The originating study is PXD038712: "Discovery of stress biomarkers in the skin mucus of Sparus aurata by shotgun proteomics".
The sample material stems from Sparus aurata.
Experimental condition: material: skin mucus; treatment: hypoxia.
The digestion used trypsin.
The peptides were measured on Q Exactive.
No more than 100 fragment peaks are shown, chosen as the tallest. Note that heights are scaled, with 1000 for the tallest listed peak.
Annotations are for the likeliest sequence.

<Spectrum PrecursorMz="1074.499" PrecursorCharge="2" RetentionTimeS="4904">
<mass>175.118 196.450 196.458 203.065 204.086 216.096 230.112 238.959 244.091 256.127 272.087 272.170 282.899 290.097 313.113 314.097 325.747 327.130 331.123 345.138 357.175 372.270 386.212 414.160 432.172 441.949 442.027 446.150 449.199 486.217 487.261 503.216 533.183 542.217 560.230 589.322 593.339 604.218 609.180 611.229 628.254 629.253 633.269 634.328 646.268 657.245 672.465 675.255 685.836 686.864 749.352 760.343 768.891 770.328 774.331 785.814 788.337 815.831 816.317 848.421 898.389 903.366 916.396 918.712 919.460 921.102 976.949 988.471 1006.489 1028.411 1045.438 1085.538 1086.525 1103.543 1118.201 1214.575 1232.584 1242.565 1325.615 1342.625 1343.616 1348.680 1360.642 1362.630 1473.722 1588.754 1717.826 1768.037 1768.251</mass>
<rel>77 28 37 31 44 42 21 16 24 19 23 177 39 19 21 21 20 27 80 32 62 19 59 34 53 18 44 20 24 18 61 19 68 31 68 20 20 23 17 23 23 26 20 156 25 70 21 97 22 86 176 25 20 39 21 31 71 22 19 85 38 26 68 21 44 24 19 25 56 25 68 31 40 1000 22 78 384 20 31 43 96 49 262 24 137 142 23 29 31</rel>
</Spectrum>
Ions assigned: 175.118 [y1], 203.065 [internal-SD], 216.096 [internal-SQ], 230.112 [b3], 244.091 [internal-QD], 256.127 [internal-PSA], 272.087 [internal-SDS-H2O], 272.170 [y2], 290.097 [internal-SDS], 313.113 [internal-DSQ-H2O], 327.130 [b4-H2O], 331.123 [internal-DSQ], 345.138 [b4], 357.175 [internal-QDL], 386.212 [y3], 414.160 [b5-H2O], 432.172 [b5], 446.150 [internal-DSQD], 486.217 [internal-DLQE], 487.261 [y4], 542.217 [b6-H2O], 560.230 [b6], 634.328 [y5], 657.245 [b7-H2O], 675.255 [b7], 749.352 [y6], 760.343 [a8], 770.328 [b8-H2O], 788.337 [b8], 848.421 [y7], 898.389 [b9-H2O], 916.396 [b9], 919.460 [y8], 988.471 [y9-H2O], 1006.489 [y9], 1028.411 [b10-NH3], 1045.438 [b10], 1085.538 [y10-H2O], 1086.525 [y10-NH3], 1103.543 [y10], 1214.575 [y11-H2O], 1232.584 [y11], 1342.625 [y12-H2O], 1343.616 [y12-NH3], 1360.642 [y12], 1473.722 [y13], 1588.754 [y14]
Match: AASDSQDLQEPSAVDFTNPR
Confidence in the match: secure, 99%
Not ruled out: none in contention
Formula: C89H138N26O36
Monoisotopic mass: 2146.9767 Da
Intensity explained: 79%
Bond coverage: 17 of 19
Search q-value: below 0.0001
Protein match: Interleukin 16 (IL16, A0A671TQB0)
Location: 1291-1310
Species: Sparus aurata
Measured neutral mass: 2146.983 Da
Order not fixed by the main ion series: A1-S3